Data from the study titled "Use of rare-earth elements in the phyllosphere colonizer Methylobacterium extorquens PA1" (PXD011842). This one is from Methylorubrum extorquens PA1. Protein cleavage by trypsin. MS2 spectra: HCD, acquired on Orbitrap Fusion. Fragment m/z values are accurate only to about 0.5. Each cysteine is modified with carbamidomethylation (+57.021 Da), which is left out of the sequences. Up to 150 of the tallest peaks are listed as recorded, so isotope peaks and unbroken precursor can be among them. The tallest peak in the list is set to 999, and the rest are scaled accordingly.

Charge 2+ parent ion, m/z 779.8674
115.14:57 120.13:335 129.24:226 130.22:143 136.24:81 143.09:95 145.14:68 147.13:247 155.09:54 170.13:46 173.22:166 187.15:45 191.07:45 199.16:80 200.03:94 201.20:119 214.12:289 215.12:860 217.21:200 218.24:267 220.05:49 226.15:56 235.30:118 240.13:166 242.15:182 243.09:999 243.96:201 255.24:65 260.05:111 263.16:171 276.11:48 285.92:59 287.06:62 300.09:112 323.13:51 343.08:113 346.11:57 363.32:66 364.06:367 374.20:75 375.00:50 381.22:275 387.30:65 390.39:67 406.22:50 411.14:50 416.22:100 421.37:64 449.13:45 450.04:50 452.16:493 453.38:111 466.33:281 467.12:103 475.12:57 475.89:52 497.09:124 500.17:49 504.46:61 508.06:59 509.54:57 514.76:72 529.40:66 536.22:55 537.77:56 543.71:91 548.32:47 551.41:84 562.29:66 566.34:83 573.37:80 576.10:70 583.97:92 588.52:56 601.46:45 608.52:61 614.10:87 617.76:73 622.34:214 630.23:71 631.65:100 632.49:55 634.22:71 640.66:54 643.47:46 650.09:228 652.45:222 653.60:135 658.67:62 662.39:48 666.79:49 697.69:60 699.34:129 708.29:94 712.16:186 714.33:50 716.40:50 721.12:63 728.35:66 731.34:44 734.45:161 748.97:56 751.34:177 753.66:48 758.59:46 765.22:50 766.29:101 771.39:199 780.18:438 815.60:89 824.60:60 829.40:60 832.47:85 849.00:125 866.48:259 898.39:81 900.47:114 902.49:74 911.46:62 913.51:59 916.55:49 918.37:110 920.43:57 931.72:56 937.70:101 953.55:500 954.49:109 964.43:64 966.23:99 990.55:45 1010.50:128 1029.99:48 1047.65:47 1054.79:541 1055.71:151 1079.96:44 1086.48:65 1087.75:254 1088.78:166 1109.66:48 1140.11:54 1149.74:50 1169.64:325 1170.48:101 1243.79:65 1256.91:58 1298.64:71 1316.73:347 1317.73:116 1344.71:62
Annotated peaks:
- 147.13: y_1
- 218.24: y_2
- 381.22: y_3
- 452.16: y_4
- 551.41: y_5
- 622.34: y_6
- 751.34: y_7
- 866.48: y_8
- 953.55: y_9
- 1054.79: y_10
- 1169.64: y_11
- 1316.73: y_12
- 243.09: b_2
- 390.39: b_3
- 129.24: y_1-H2O
- 201.20: y_2-NH3
- 363.32: y_3-H2O
- 734.45: y_7-NH3
- 1298.64: y_12-H2O
- 990.55: b_9-H2O
- 215.12: a_2
- 120.13: F immonium
- 136.24: Y immonium
- 954.49: y_9 iso1
- 1055.71: y_10 iso1
- 1170.48: y_11 iso1
- 1317.73: y_12 iso1
Rank 1: LEFDTSDEAVAYAK (confidence 0.99)
Modifications: none; Molecular formula: C69H103N15O26; Matched intensity: 39%; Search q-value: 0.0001; Protein: ETC complex I subunit (BK022_03090, A0A1S1P4B8); Species: Methylorubrum extorquens; Order not fixed by the main ion series: L1-E2